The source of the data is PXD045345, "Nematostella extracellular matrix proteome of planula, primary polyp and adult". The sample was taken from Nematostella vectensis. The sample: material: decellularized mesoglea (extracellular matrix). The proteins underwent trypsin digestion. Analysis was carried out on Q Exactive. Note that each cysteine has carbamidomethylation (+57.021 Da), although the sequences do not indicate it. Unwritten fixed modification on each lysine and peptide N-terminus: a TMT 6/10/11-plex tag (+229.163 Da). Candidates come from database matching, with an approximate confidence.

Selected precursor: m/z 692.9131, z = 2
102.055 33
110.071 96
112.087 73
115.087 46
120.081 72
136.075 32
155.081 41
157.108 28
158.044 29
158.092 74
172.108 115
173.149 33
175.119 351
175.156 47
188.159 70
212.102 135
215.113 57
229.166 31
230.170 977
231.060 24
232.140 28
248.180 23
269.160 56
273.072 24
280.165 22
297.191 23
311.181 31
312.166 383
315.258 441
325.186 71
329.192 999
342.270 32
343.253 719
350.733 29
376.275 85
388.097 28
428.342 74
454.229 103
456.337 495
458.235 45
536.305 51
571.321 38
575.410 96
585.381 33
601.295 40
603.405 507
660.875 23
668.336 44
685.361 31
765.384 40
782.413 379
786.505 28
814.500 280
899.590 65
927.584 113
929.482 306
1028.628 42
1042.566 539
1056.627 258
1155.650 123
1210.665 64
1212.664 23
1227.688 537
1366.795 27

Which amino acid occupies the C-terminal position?
Arginine, i.e. R.

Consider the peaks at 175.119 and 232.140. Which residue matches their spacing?
The gap amounts to 57.021; the matching residue is glycine (G) at residue mass 57.021.

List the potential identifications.
IIFPNIEPGR - almost certain

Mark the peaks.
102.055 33 imm E
110.071 96 ?
112.087 73 imm R-NH3
115.087 46 ?
120.081 72 imm F
136.075 32 ?
155.081 41 int PG
157.108 28 y1-H2O
158.044 29 ?
158.092 74 y1-NH3
172.108 115 ?
173.149 33 ?
175.119 351 y1
175.156 47 ?
188.159 70 ?
212.102 135 int PN
215.113 57 y2-NH3
229.166 31 ?
230.170 977 tag ion
231.060 24 ?
232.140 28 y2
248.180 23 ?
269.160 56 ?
273.072 24 ?
280.165 22 ?
297.191 23 ?
311.181 31 y3-H2O
312.166 383 y3-NH3
315.258 441 a1
325.186 71 int PNI
329.192 999 y3
342.270 32 ?
343.253 719 b1
350.733 29 ?
376.275 85 ?
388.097 28 ?
428.342 74 a2
454.229 103 int PNIE
456.337 495 b2
458.235 45 y4
536.305 51 ?
571.321 38 y5
575.410 96 a3
585.381 33 ?
601.295 40 ?
603.405 507 b3
660.875 23 ?
668.336 44 y6-NH3
685.361 31 y6
765.384 40 y7-NH3
782.413 379 y7
786.505 28 a5
814.500 280 b5
899.590 65 a6
927.584 113 b6
929.482 306 y8
1028.628 42 a7
1042.566 539 y9
1056.627 258 b7
1155.650 123 ?
1210.665 64 ?
1212.664 23 ?
1227.688 537 ?
1366.795 27 ?

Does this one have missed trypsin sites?
Zero.

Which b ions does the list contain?
b1, b2, b3, b5, b6 and b7.

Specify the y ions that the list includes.
y1, y2, y3, y4, y5, y6, y7, y8 and y9.

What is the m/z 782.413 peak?
Peak at m/z 782.413, assigned y7: the last 7 residues (PNIEPGR), charge 1+.